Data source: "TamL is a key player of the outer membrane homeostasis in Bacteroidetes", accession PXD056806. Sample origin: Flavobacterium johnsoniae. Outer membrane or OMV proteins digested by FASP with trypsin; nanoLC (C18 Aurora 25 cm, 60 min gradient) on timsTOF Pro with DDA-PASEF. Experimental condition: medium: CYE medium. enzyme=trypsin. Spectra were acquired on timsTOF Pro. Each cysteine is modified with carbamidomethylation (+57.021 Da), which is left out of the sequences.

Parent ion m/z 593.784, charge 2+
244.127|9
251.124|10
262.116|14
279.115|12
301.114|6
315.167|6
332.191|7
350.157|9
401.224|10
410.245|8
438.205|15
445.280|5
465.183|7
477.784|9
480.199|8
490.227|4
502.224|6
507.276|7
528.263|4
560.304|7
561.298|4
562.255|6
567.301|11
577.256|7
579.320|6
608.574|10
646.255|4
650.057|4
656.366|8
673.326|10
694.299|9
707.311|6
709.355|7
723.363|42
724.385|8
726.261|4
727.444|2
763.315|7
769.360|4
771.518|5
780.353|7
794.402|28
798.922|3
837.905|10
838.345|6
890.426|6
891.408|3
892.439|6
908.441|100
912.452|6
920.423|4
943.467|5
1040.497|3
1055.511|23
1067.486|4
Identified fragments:
m/z 332.191: y3
m/z 445.280: y4
m/z 560.304: y5
m/z 723.363: y6
m/z 794.402: y7
m/z 908.441: y8
m/z 1055.511: y9
m/z 528.263: y9^2+
m/z 279.115: b2
m/z 244.127: y2-NH3
m/z 315.167: y3-NH3
m/z 890.426: y8-H2O
m/z 891.408: y8-NH3
m/z 838.345: b7-NH3
m/z 251.124: a2
m/z 262.116: int. FN
First choice: MFNAYDIANK
Match confidence: confident, 99%
Other contenders: none
Cleavages seen: 7 of 9; Protein's organism: Flavobacterium johnsoniae; Neutral mass: 1185.553 Da; Termini: one end was not made by the enzyme; Order taken from the database: A8-K10